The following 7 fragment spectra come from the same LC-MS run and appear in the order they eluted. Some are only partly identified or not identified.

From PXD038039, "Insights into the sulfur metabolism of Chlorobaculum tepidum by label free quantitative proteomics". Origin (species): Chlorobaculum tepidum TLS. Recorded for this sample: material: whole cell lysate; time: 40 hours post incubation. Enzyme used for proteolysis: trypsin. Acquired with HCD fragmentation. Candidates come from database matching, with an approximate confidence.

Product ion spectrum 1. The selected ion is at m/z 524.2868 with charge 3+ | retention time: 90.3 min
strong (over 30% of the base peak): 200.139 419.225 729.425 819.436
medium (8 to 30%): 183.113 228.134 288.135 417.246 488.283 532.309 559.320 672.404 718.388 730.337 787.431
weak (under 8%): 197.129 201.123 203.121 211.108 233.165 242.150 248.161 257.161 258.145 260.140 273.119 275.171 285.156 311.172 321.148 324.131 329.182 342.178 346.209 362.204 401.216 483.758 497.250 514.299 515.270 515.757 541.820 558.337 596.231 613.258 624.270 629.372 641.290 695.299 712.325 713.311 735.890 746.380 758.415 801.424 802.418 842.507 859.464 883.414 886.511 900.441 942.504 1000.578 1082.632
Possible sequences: {"VMQEPVKEAAQLAR isolated at M+1": "medium"}
Interpreted peaks: y5 = 558.34; y6 = 629.37; y7 = 758.42; y8 = 886.51; y10 = 1082.63; y10++ = 541.82; y13++ = 735.89; a2 = 203.12

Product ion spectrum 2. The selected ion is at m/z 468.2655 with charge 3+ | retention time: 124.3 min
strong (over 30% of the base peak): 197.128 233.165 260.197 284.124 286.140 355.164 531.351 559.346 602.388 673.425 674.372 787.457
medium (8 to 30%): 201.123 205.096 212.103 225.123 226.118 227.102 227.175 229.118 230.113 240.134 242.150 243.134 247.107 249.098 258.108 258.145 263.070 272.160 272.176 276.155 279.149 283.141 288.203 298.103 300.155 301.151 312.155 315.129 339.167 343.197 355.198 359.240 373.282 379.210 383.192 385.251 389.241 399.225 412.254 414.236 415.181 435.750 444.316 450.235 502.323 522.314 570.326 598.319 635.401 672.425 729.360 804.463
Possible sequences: {"LGLQEGMAASAIIK isolated at M+1": "high"}
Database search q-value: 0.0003
Interpreted peaks: y2 = 260.20; y3 = 373.28; y4 = 444.32; y5 = 531.35; y6 = 602.39; y7 = 673.43; y8 = 804.46; b4 = 412.25; b6 = 598.32; b7 = 729.36; a6 = 570.33; int. AAS-H2O = 212.10; int. AAS = 230.11; int. SAI = 272.16; int. AASA = 301.15; int. QEG = 315.13; int. ASAI = 343.20

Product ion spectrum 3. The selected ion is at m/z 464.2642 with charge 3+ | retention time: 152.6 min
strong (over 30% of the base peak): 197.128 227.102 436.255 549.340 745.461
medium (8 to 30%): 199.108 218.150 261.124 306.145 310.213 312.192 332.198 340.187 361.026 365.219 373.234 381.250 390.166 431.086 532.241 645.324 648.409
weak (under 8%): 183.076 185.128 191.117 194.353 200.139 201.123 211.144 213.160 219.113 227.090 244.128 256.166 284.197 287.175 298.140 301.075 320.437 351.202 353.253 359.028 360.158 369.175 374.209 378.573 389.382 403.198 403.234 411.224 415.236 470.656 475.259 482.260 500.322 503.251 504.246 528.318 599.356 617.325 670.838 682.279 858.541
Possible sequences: {"AAYPEIPVIAFAK isolated at M+1": "high"}
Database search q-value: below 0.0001
Interpreted peaks: y2 = 218.15; y3 = 365.22; y4 = 436.26; y5 = 549.34; y6 = 648.41; y7 = 745.46; y7++ = 373.23; y8 = 858.54; b3 = 306.15; b4 = 403.20; b5 = 532.24; b6 = 645.32; y2-H2O = 200.14; y2-NH3 = 201.12; a5 = 504.25; a6 = 617.33; int. VIA = 284.20; int. IPV = 310.21; int. IAF = 332.20; int. PEI = 340.19; int. PVIA = 381.25; int. YPE = 390.17; int. IAFA = 403.23; int. YPEI = 503.25; int. PVIAF = 528.32; int. PVIAFA = 599.36

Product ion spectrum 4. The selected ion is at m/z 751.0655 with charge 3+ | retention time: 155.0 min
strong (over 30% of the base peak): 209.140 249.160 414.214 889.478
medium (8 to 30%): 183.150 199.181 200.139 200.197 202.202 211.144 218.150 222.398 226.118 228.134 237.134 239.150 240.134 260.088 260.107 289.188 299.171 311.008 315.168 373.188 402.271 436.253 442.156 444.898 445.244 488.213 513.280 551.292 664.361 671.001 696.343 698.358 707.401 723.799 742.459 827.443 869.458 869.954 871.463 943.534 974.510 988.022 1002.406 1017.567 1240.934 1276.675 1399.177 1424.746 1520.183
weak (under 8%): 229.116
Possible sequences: {"YIHVSNLFMQKPQFDLAAK isolated at M+1": "high"}
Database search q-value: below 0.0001
Interpreted peaks: y2 = 218.15; y3 = 289.19; y4 = 402.27; y6 = 664.36; y8 = 889.48; y8++ = 445.24; y9 = 1017.57; y11 = 1276.68; y15++ = 869.46; b3 = 414.21; b4 = 513.28; b7 = 827.44; b8 = 974.51; y2-H2O = 200.14; y8-H2O = 871.46; b6-H2O = 696.34; a2 = 249.16; int. HV-CO = 209.14; int. PQ = 226.12; int. NL = 228.13; int. DL = 229.12; int. HV = 237.13; int. MQ = 260.11; int. SNL = 315.17; int. PQF = 373.19; int. PQFD = 488.21; y15++ isotope = 869.95

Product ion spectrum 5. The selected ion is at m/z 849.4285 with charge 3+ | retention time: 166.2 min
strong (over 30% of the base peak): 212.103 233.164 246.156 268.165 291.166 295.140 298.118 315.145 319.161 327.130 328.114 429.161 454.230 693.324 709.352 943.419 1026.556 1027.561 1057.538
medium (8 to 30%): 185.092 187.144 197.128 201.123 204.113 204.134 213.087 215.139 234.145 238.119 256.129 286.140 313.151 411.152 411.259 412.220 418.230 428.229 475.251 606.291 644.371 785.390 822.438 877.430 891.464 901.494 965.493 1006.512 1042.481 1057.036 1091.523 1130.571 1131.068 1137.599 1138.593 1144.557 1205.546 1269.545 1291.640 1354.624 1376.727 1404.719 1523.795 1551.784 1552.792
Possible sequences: {"LDGYDVTLLTVPNTVSYSMGVDGK isolated at M+2": "fairly high"}
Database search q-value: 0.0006
Interpreted peaks: y2 = 204.13; y3 = 319.16; y4 = 418.23; y5 = 475.25; y6 = 606.29; y7 = 693.32; y9 = 943.42; y10 = 1042.48; y13 = 1354.62; b3 = 286.14; b8 = 877.43; a2 = 201.12

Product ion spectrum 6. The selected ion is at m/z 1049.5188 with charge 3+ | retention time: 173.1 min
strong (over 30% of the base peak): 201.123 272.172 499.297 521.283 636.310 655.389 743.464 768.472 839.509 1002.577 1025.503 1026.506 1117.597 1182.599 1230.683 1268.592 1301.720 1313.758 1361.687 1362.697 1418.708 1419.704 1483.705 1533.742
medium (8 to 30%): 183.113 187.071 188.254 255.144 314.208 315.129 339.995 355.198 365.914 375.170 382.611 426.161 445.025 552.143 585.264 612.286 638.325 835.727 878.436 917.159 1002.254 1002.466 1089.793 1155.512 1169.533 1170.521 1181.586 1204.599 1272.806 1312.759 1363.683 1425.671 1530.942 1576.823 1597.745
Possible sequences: {"LGDDSAVM[+15.9949]HVQVISTGSMALDYALGVGGLPR isolated at M+1": "fairly high"}
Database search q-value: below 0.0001
Interpreted peaks: y2 = 272.17; y5 = 499.30; y7 = 655.39; y8 = 768.47; y9 = 839.51; y10 = 1002.58; y11 = 1117.60; y12 = 1230.68; y13 = 1301.72; y16 = 1576.82; b11 = 1169.53; b11++ = 585.26; b12 = 1268.59; y2-NH3 = 255.14; b12-CH4SO = 1204.60; b13-H2O = 1363.68

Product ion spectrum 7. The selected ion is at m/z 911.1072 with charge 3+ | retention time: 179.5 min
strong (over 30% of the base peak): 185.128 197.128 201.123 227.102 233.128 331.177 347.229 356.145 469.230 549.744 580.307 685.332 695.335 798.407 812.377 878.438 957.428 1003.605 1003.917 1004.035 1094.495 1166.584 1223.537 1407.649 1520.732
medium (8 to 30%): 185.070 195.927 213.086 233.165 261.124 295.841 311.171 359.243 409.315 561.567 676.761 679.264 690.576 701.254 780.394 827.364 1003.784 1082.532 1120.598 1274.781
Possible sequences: {"PYQNVEHETLLALEHFDDEYIR": "fairly high"}
Precursor mass error: +2.6 ppm; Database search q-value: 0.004
Interpreted peaks: y4 = 580.31; y5 = 695.34; y7 = 957.43; y8 = 1094.50; y9 = 1223.54; y11 = 1407.65; y12 = 1520.73; b2 = 261.12; b9++ = 549.74; a2 = 233.13